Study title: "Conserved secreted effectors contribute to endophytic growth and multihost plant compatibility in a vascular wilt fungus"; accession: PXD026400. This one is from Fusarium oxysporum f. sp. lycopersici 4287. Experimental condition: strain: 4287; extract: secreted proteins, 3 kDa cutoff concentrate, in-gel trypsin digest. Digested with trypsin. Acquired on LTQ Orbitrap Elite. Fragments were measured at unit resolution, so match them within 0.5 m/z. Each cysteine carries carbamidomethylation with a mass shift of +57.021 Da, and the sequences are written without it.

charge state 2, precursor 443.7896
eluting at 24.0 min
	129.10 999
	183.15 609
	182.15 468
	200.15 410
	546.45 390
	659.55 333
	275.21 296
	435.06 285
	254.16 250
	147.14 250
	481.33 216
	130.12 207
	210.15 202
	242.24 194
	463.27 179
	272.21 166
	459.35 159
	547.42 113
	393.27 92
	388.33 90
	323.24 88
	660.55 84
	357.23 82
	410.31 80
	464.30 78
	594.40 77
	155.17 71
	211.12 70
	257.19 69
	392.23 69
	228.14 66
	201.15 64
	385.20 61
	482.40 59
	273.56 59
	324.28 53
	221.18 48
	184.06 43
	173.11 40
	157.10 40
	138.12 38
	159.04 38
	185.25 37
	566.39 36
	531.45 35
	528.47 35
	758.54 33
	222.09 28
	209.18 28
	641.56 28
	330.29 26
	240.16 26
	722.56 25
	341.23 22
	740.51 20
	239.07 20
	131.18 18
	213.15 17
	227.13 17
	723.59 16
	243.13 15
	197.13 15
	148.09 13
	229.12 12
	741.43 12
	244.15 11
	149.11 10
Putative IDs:
  QVLSALKK: 0.99
Error: -0.1 ppm; Bonds covered: 7 of 7; Residues the ladder does not order: none
Assigned peaks: 147.14: y_1 | 275.21: y_2 | 388.33: y_3 | 459.35: y_4 | 546.45: y_5 | 659.55: y_6 | 330.29: y_6(2+) | 758.54: y_7 | 228.14: b_2 | 341.23: b_3 | 129.10: y_1-H2O | 257.19: y_2-H2O | 528.47: y_5-H2O | 210.15: b_2-H2O | 323.24: b_3-H2O | 410.31: b_4-H2O | 481.33: b_5-H2O | 594.40: b_6-H2O | 722.56: b_7-H2O | 200.15: a_2 | 435.06: prec-H2O(2+) | 547.42: y_5 13C | 660.55: y_6 13C